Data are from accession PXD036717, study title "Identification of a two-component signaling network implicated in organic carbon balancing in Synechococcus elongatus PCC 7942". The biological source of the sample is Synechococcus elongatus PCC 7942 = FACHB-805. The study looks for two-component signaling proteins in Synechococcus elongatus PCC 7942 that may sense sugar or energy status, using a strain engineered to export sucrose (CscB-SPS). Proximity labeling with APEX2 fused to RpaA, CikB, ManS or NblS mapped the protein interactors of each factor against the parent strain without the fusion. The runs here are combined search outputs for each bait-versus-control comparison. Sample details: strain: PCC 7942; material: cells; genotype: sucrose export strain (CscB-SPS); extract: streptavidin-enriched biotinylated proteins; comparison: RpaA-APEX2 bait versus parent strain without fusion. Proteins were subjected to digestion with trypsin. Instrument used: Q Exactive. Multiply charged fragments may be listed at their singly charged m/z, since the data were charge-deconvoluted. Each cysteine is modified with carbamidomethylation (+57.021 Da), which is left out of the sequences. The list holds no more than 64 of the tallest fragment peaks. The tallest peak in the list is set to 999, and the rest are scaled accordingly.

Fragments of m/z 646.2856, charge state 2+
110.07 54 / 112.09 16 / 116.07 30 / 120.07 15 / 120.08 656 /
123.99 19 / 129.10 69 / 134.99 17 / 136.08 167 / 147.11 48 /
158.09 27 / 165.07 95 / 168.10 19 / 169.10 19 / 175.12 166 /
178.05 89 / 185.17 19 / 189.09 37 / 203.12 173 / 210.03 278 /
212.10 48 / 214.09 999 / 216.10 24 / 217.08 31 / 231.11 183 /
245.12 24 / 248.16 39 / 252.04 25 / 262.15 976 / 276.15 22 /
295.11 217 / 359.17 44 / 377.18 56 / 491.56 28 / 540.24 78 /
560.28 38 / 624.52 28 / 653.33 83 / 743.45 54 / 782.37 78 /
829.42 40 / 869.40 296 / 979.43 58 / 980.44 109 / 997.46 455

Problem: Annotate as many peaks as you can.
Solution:
112.09 → Imm-R-NH3
120.08 → Imm-F
136.08 → Imm-Y
158.09 → y1-NH3
175.12 → y1
189.09 → int(SE-CO)
216.10 → int(QS)
217.08 → int(SE)
231.11 → b2-CH4SO
245.12 → y2-NH3
262.15 → y2
295.11 → b2
359.17 → y3-H2O
377.18 → y3
540.24 → y4
653.33 → y5
782.37 → y6
869.40 → y7
980.44 → y8-NH3
997.46 → y8

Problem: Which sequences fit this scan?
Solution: FM[Oxidation]QSELYDSR (firm)

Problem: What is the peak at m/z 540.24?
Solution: m/z 540.24 is due to y4, that is, the last 4 residues (YDSR), charge 1+.

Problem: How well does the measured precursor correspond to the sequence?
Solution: The calculated m/z equals 646.2848; accordingly, the error equals +1.2 ppm.